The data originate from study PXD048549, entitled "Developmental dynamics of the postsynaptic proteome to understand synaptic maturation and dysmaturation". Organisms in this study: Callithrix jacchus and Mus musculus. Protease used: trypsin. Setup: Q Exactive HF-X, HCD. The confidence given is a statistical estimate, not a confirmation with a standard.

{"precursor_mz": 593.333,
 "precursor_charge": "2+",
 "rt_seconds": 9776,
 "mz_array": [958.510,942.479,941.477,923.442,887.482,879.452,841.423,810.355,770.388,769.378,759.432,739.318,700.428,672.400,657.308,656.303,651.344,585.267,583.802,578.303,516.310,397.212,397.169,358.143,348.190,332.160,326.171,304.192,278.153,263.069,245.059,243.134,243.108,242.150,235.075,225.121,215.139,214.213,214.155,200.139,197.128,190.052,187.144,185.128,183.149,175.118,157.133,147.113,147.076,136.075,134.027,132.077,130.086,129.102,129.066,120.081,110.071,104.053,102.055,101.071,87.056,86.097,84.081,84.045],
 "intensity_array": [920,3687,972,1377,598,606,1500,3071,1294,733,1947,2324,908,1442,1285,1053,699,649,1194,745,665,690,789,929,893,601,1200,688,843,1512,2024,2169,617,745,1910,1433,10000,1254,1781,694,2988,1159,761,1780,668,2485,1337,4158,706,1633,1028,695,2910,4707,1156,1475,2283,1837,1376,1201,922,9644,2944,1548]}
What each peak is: 84.045 imm. Q-NH3 | 86.097 imm. L/I | 87.056 imm. N | 101.071 imm. Q | 157.133 a2 | 175.118 y1 | 185.128 b2 | 672.400 y6 | 759.432 y7 | 887.482 y8
Match: LANQSGLDVIR (99%)
Formula: C50H88N16O17; Monoisotopic mass: 1184.6513 Da; Explained intensity: 21%; Bond coverage: 5 of 10; Organism: Callithrix jacchus; Observed mass: 1184.651 Da; Residues whose order the peaks leave open: L1-A2, G6-I10